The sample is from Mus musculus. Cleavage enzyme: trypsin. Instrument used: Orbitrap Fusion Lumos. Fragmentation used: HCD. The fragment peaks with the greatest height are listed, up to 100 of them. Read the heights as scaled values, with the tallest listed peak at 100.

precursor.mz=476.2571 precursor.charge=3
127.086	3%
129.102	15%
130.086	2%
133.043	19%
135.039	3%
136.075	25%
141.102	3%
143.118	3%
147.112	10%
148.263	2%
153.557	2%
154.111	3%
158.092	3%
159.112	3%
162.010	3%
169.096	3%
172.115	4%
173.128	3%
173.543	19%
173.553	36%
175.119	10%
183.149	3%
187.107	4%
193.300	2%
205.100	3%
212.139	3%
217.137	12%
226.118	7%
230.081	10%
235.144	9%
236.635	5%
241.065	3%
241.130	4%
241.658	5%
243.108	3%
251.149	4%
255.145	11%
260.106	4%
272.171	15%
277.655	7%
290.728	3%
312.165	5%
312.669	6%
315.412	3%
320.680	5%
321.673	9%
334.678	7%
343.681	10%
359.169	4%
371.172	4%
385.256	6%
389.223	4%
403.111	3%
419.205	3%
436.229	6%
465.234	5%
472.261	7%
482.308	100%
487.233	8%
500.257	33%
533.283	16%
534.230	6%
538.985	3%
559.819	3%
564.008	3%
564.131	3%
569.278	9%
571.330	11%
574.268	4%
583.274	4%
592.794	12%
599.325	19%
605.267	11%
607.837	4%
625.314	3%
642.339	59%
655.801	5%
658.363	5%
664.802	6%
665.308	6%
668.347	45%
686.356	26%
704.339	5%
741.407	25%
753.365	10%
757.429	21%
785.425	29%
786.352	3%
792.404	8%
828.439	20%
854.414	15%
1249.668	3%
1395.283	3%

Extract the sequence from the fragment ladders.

Given a precursor m/z of 476.2571 and a charge of 3+, the neutral mass equals 1425.749 Da.

Stepping through the y ions from the C-terminus, beginning from water plus a proton (19.018):
y1 175.119: +156.101 = R
y2 272.171: +97.052 = P
y3 385.256: +113.085 = L/I
y4 482.308: +97.052 = P
y5 642.339: +160.031 = C(+57.02)
y6 741.407: +99.068 = V
y7 828.439: +87.032 = S
Between the last y ion and the whole peptide (MH+): 598.32 = a gap, left open

Reading from the N-terminal end, the b series starts at a proton (1.007):
b? 500.257: +499.250 = a gap, left open
b? 599.325: +99.068 = V
b? 686.356: +87.031 = S
b? 785.425: +99.069 = V

Together the steps give [gap 499.250]VSVC(+57.02)PLPR, with each open stretch written as its mass. L stands for leucine or isoleucine, which have the same mass.

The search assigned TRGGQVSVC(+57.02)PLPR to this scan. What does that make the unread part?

TRGGQ accounts for the 499.250 gap (calc. 499.250).
Total: 1425.751 Da calculated, 1425.749 Da from the precursor.

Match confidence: very high, 99%
Labelled peaks: [(133.043, "immonium C(cam)"), (158.092, "b3^2+"), (159.112, "internal VS-28"), (169.096, "internal VS-18"), (175.119, "y1"), (187.107, "internal VS"), (241.130, "b2-17"), (241.658, "y4^2+"), (243.108, "internal GGQ"), (255.145, "y2-17"), (260.106, "internal VC(+57.02)"), (272.171, "y2"), (321.673, "y5^2+"), (334.678, "b7-18^2+"), (343.681, "b7^2+"), (371.172, "internal C(+57.02)PL"), (385.256, "y3"), (472.261, "a5"), (482.308, "y4"), (500.257, "b5"), (571.330, "a6"), (599.325, "b6"), (625.314, "y5-17"), (642.339, "y5"), (658.363, "a7"), (668.347, "b7-18"), (686.356, "b7"), (741.407, "y6"), (757.429, "a8"), (785.425, "b8"), (828.439, "y7")]
Another precursor seems to contribute: VYSSHTGYPGGFR (3+), giving y4 436.229, y5 533.283, y7 753.365, y8 854.414